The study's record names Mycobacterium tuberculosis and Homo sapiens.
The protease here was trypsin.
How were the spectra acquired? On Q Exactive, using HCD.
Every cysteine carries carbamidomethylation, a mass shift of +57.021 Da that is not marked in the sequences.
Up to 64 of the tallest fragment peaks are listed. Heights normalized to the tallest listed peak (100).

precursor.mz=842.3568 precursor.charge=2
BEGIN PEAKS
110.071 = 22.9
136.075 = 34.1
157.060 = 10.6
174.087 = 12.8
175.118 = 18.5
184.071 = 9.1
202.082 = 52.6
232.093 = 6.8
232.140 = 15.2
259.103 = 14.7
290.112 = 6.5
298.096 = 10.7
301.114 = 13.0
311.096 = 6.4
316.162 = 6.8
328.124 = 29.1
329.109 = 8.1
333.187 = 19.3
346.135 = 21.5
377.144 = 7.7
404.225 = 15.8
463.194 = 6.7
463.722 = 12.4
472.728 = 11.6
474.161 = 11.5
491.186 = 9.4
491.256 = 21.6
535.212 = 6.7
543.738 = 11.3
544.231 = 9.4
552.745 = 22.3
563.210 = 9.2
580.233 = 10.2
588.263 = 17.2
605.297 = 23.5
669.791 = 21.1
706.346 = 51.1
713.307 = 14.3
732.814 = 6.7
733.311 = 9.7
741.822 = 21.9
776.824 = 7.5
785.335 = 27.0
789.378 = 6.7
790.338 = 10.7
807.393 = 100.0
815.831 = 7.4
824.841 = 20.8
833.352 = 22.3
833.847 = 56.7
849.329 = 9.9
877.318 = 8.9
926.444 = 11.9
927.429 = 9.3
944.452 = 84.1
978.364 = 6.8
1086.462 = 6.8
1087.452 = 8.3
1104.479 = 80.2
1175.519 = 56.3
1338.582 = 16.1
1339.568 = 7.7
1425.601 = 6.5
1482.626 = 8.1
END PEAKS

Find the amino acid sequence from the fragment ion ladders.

For the precursor at m/z 842.3568 in charge state 2+, the neutral mass is 1682.699 Da.

y ladder, read from the C-terminal end, beginning with water plus a proton (19.018):
y1 175.118: +156.100 = R
y2 232.140: +57.022 = G
y3 333.187: +101.047 = T
y4 404.225: +71.038 = A
y5 491.256: +87.031 = S
y6 605.297: +114.041 = N
y7 706.346: +101.049 = T
y8 807.393: +101.047 = T
y9 944.452: +137.059 = H
y10 1104.479: +160.027 = C(+57.02)
y11 1175.519: +71.040 = A
y12 1338.582: +163.063 = Y
y13 1425.601: +87.019 = S
y14 1482.626: +57.025 = G
How far from the last y ion to MH+? 201.08 = maybe N + S; order not shown

Stepping through the b ions from the N-terminus, beginning from a proton (1.007):
b2 202.082: +201.075 = maybe N + S; order not shown
b3 259.103: +57.021 = G
b4 346.135: +87.032 = S
b6 580.233: +234.098 = maybe A + Y, or F + S, or H + P; order not shown
b8 877.318: +297.085 = maybe C(+57.02) + H; order not shown
b9 978.364: +101.046 = T

That gives <201.075>GSYACHTTNSATGR; these steps do not settle the rest.

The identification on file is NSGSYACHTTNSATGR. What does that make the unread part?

Gap 201.075 -> NS (201.075)
Its calculated mass is 1682.707 Da, and the precursor gives 1682.699.

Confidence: very strong
Labelled peaks:
807.39	y8
944.45	y9
1104.48	y10
833.85	precursor-NH3++
1175.52	y11
202.08	b2
706.35	y7
136.08	immonium Y
328.12	b4-H2O
785.34	y15++
605.30	y6
110.07	immonium H
552.75	y10++
833.35	precursor-H2O++
741.82	y14++
491.26	y5
346.14	b4
669.79	y12++
333.19	y3
175.12	y1
588.26	y11++
1338.58	y12
404.23	y4
232.14	y2
259.10	b3
713.31	y13++
174.09	a2
463.72	y9-H2O++
926.44	y9-H2O
472.73	y9++
543.74	y10-H2O++
298.10	internal-CH
580.23	b6
849.33	a8
733.31	y14-NH3++
491.19	b5-H2O
544.23	y10-NH3++
927.43	y9-NH3
563.21	b6-NH3
184.07	b2-H2O
877.32	b8
1087.45	y10-NH3
1482.63	y14
329.11	b4-NH3
776.82	y15-NH3++
232.09	internal-SGS
1086.46	y10-H2O
316.16	y3-NH3
978.36	b9
789.38	y8-H2O
732.81	y14-H2O++
1425.60	y13